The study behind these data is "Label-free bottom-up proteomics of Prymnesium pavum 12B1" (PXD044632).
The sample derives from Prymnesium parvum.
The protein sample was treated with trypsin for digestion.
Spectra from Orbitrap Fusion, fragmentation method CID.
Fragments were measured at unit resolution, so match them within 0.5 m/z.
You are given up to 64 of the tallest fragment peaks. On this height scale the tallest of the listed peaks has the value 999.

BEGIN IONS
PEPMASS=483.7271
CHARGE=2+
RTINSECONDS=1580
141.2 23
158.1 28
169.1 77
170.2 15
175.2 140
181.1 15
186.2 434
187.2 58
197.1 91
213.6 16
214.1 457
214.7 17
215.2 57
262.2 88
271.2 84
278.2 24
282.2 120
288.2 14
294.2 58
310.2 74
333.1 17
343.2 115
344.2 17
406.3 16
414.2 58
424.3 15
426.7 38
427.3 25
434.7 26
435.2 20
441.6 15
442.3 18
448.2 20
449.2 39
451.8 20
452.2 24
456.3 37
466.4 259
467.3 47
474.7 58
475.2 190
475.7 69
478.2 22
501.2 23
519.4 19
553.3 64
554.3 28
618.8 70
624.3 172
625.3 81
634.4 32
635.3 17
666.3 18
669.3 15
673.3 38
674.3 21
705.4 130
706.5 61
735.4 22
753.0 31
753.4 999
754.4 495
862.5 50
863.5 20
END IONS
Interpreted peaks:
| m/z | ion |
|---|---|
| 294.2 | y2 |
| 466.4 | y4 |
| 553.3 | y5 |
| 624.3 | y6 |
| 753.4 | y7 |
| 426.7 | y8²⁺ |
| 214.1 | b2 |
| 343.2 | b3 |
| 414.2 | b4 |
| 501.2 | b5 |
| 673.3 | b7 |
| 448.2 | y4-H2O |
| 449.2 | y4-NH3 |
| 735.4 | y7-H2O |
| 197.1 | b2-NH3 |
| 186.2 | a2 |
| 474.7 | p-H2O²⁺ |
| 467.3 | y4 13C |
| 554.3 | y5 13C |
| 625.3 | y6 13C |
| 674.3 | b7 13C |
| 754.4 | y7 13C |
Ranking:
- NVEASGDFK [0.99]
Error: -6.0 ppm; Cleavages seen: 6 of 8; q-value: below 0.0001; Observed mass: 965.440 Da